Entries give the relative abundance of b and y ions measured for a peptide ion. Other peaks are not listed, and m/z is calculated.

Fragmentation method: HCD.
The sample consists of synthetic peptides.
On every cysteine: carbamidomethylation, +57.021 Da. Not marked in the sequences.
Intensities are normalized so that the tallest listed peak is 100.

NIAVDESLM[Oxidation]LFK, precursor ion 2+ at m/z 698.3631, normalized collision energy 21
147.113	10	y(1)
228.134	66	b(2)
294.181	7	y(2)
299.171	47	b(3)
398.240	22	b(4)
407.265	5	y(3)
513.267	5	b(5)
554.301	6	y(4)
584.800	5	y(10)++
641.342	4	y(11)++
642.309	3	b(6)
667.385	4	y(5)
729.341	2	b(7)
754.417	8	y(6)
842.425	1	b(8)
883.459	9	y(7)
989.461	3	b(9)
998.486	53	y(8)
1097.555	45	y(9)
1102.545	3	b(10)
1168.592	100	y(10)
1249.613	6	b(11)

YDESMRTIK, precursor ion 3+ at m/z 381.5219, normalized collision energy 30
147.113	86	y(1)
259.176	2	y(4)++
260.197	8	y(2)
279.098	13	b(2)
324.697	7	y(5)++
361.245	6	y(3)
368.213	37	y(6)++
432.734	34	y(7)++
490.247	67	y(8)++
517.346	12	y(4)
648.386	23	y(5)
735.418	100	y(6)

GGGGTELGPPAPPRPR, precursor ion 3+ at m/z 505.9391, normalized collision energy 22
115.050	1	b(2)
172.072	2	b(3)
229.093	2	b(4)
330.141	9	b(5)
444.264	40	y(8)++
459.183	6	b(6)
472.775	100	y(9)++
529.317	53	y(10)++
572.267	17	b(7)
593.838	44	y(11)++
629.289	6	b(8)
644.362	16	y(12)++
672.873	8	y(13)++
701.383	9	y(14)++

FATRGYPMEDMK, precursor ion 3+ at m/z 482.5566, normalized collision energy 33
147.113	52	y(1)
219.113	13	b(2)
267.145	1	b(5)++
278.153	100	y(2)
320.160	1	b(3)
348.677	3	b(6)++
375.662	20	y(6)++
393.180	20	y(3)
397.203	12	b(7)++
476.262	5	b(4)
522.223	21	y(4)
533.283	10	b(5)
563.755	2	y(9)++
614.278	47	y(10)++
649.797	72	y(11)++
653.263	29	y(5)
696.346	52	b(6)
750.316	35	y(6)
793.399	1	b(7)
924.440	3	b(8)
970.401	2	y(8)
1053.482	1	b(9)
1168.509	1	b(10)

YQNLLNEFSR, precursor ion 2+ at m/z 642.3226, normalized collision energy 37
175.119	20	y(1)
262.151	11	y(2)
292.129	60	b(2)
383.198	1	y(6)++
406.172	26	b(3)
409.219	25	y(3)
519.256	3	b(4)
538.262	16	y(4)
632.340	1	b(5)
652.305	58	y(5)
765.389	70	y(6)
878.473	34	y(7)
992.516	100	y(8)
1120.575	4	y(9)

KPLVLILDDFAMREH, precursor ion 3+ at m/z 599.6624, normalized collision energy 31
156.077	67	y(1)
221.114	1	y(3)++
226.155	22	b(2)
285.119	6	y(2)
286.634	9	y(4)++
322.153	22	y(5)++
332.741	2	b(6)++
339.239	15	b(3)
389.283	3	b(7)++
395.687	51	y(6)++
438.307	30	b(4)
441.220	23	y(3)
446.797	2	b(8)++
453.200	32	y(7)++
504.310	5	b(9)++
510.714	18	y(8)++
551.392	49	b(5)
567.256	24	y(9)++
572.261	71	y(4)
623.798	18	y(10)++
643.298	100	y(5)
664.476	70	b(6)
680.340	29	y(11)++
729.874	25	y(12)++
756.934	3	b(13)++
777.560	12	b(7)
786.416	19	y(13)++
790.366	35	y(6)
821.455	12	b(14)++
834.943	46	y(14)++
892.587	12	b(8)
905.393	30	y(7)
1007.614	36	b(9)
1020.420	51	y(8)
1133.504	39	y(9)
1154.682	3	b(10)
1225.719	1	b(11)
1246.589	15	y(10)
1359.673	9	y(11)
1458.741	3	y(12)

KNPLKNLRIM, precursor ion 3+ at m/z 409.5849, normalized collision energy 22
150.058	10	y(1)
243.145	6	b(2)
263.142	3	y(2)
291.192	5	b(5)++
323.689	11	y(5)++
340.198	7	b(3)
348.214	6	b(6)++
387.736	11	y(6)++
404.756	2	b(7)++
419.243	27	y(3)
444.278	3	y(7)++
453.282	26	b(4)
482.806	4	b(8)++
492.805	100	y(8)++
532.328	27	y(4)
539.348	7	b(9)++
549.826	71	y(9)++
581.377	13	b(5)
646.370	59	y(5)
774.465	10	y(6)
887.549	2	y(7)

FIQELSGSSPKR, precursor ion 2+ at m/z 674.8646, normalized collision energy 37
175.119	49	y(1)
261.160	22	b(2)
359.696	4	y(7)++
389.218	20	b(3)
400.267	17	y(3)
487.299	8	y(4)
518.261	12	b(4)
574.331	9	y(5)
631.345	49	b(5)
631.352	49	y(6)
718.377	100	b(6)
718.384	100	y(7)
831.468	64	y(8)
960.511	63	y(9)
1088.569	49	y(10)

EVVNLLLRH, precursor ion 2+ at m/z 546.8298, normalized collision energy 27
156.077	68	y(1)
229.118	87	b(2)
312.178	35	y(2)
326.219	3	y(5)++
328.187	16	b(3)
383.240	22	y(6)++
425.262	55	y(3)
432.774	96	y(7)++
442.230	15	b(4)
469.295	3	b(8)++
482.309	17	y(8)++
555.314	17	b(5)
651.430	43	y(5)
668.398	6	b(6)
765.473	100	y(6)
781.482	1	b(7)
864.541	72	y(7)
937.583	33	b(8)
963.610	1	y(8)

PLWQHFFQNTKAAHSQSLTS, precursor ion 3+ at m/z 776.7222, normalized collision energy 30
106.050	6	y(1)
207.098	78	y(2)
211.144	100	b(2)
320.182	6	y(3)
331.674	11	b(5)++
397.223	35	b(3)
405.208	10	b(6)++
478.742	13	b(7)++
525.282	41	b(4)
542.772	22	b(8)++
599.793	16	b(9)++
622.304	6	y(6)
650.317	12	b(10)++
662.341	48	b(5)
714.365	6	b(11)++
749.883	9	b(12)++
759.363	24	y(7)
760.379	7	y(14)++
785.402	8	b(13)++
809.409	30	b(6)
830.400	9	y(8)
853.931	26	b(14)++
897.447	26	b(15)++
901.437	12	y(9)
902.442	22	y(16)++
956.478	39	b(7)
961.476	18	b(16)++
966.472	11	y(17)++
1004.992	24	b(17)++
1029.532	7	y(10)
1059.511	11	y(18)++
1061.535	8	b(18)++
1084.536	13	b(8)
1130.580	7	y(11)
1198.579	9	b(9)
1299.627	7	b(10)

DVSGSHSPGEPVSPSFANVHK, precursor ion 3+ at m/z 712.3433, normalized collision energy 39
147.113	49	y(1)
215.103	40	b(2)
284.172	99	y(2)
302.135	7	b(3)
383.240	21	y(3)
401.714	4	y(7)++
446.188	5	b(5)
450.240	19	y(8)++
477.202	6	b(10)++
497.283	22	y(4)
525.728	8	b(11)++
568.320	34	y(5)
583.247	47	b(6)
670.279	100	b(7)
715.389	34	y(6)
802.421	51	y(7)
824.353	15	b(9)
899.473	55	y(8)
926.429	5	b(19)++
953.396	90	b(10)
986.505	33	y(9)
1085.574	4	y(10)